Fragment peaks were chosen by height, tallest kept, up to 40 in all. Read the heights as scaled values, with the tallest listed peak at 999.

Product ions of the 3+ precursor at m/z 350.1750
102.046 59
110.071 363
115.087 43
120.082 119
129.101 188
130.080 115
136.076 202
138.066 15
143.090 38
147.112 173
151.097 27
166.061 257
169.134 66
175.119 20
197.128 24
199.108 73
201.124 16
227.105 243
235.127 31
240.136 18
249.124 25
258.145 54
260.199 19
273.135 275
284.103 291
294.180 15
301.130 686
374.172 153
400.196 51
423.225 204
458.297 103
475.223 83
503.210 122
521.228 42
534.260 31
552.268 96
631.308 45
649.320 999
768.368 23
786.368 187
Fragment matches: 147.112 [y1 +K] | 423.225 [y3 +FE] | 552.268 [y4 +E] | 649.320 [y5 +P] | 786.368 [y6 +H] | 475.223 [y7^2 +Y] | 400.196 [b3 +VYH] | 129.101 [y1-H2O] | 258.145 [y2-H2O] | 534.260 [y4-H2O] | 631.308 [y5-H2O] | 768.368 [y6-H2O] | 273.135 [int(YH-CO)] | 301.130 [int(YH)] | 374.172 [int(PEF)] | 503.210 [int(PEFE)] | 110.071 [imm H] | 120.082 [imm F] | 136.076 [imm Y]
Best hit: VYHPEFEK
ID confidence: 99%
Modifications: none
Elemental formula: C50H69N11O14
Calculated mass: 1047.5025 Da
Precursor error: +0.6 ppm
Bonds covered: 6 of 7
From protein: Gelsolin (GSN, A0AAD8CRW3)
Protein positions: 2-9
Order not fixed by the main ion series: F6-E7

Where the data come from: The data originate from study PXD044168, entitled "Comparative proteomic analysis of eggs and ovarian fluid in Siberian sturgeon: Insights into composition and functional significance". Organism(s): Acipenser baerii. Egg proteins extracted in urea/CHAPS lysis buffer; FASP digestion with TCEP/MMTS and trypsin; Evosep One 88 min gradient on C18 AQ column; Orbitrap Exploris 480 data-dependent acquisition, top 40, HCD NCE 30%. The protein sample was treated with trypsin for digestion. MS used: Orbitrap Exploris 480.